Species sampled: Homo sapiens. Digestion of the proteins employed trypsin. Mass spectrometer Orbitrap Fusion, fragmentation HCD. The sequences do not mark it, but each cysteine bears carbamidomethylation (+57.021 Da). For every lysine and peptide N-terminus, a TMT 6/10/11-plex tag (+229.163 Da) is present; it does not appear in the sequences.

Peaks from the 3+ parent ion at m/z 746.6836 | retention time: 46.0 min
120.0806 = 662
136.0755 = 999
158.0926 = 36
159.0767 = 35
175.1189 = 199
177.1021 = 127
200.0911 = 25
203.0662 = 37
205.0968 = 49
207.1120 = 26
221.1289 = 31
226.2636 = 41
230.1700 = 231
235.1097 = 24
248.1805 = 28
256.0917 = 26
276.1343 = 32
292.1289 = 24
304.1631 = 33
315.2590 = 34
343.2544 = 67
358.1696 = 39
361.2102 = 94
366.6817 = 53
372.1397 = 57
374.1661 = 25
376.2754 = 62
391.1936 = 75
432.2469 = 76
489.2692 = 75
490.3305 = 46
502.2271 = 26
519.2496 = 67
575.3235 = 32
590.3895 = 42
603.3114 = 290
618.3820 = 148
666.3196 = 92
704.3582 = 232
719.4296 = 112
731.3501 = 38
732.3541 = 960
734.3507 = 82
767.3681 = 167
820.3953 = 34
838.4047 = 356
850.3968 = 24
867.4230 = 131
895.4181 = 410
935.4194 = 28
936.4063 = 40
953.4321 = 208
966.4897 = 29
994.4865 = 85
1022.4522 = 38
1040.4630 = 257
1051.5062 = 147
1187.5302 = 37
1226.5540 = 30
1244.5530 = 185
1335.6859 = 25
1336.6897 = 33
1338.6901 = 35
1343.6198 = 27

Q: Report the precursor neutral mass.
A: 2237.029 Da, i.e. (m/z − 1.00728) × 3.

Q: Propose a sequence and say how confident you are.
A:
1. MAGNEYVGFSN[+0.9840]ATFQSER [99%]

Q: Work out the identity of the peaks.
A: 120.0806 immonium F, 136.0755 immonium Y, 158.0926 y1-NH3, 175.1189 y1, 177.1021 int(GF-CO), 203.0662 int(SN[+0.9840]), 205.0968 int(GF), 207.1120 int(FS-CO), 230.1700 cleaved tag, 235.1097 int(FS), 276.1343 int(FQ), 292.1289 int(GFS), 304.1631 y2, 361.2102 b1, 374.1661 y3-NH3, 391.1936 y3, 432.2469 b2, 489.2692 b3, 502.2271 y4-NH3, 519.2496 y4, 603.3114 b4, 666.3196 y5, 704.3582 a5, 732.3541 b5, 767.3681 y6, 820.3953 y7-H2O, 838.4047 y7, 867.4230 a6, 895.4181 b6, 935.4194 y8-H2O, 936.4063 y8-NH3, 953.4321 y8, 966.4897 a7, 994.4865 b7, 1022.4522 y9-H2O, 1040.4630 y9, 1051.5062 b8, 1187.5302 y10, 1244.5530 y11, 1343.6198 y12